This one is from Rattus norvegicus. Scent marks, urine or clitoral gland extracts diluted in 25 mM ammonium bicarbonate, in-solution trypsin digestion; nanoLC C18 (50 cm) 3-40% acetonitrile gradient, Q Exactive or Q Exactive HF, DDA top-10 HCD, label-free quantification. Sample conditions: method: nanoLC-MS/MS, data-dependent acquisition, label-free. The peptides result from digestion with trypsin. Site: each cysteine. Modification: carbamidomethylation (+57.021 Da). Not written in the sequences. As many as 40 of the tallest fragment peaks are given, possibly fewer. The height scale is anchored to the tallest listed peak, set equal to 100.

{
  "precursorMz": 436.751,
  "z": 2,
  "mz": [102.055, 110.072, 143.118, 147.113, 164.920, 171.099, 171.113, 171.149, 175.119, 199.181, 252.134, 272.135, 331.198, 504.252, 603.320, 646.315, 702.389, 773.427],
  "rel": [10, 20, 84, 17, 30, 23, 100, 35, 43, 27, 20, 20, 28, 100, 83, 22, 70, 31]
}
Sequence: VAVVSQNR
Confidence: very strong
Elemental formula: C36H65N13O12 | Calculated monoisotopic mass: 871.4876 Da | Intensity explained: 70% | Bonds covered: 5 of 7 | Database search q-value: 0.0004 | Residues the ladder does not order: S5-N7
Labelled peaks: [(175.119, "y_1"), (504.252, "y_4"), (603.320, "y_5"), (702.389, "y_6"), (773.427, "y_7"), (171.113, "b_2"), (272.135, "y_2-NH3"), (143.118, "a_2")]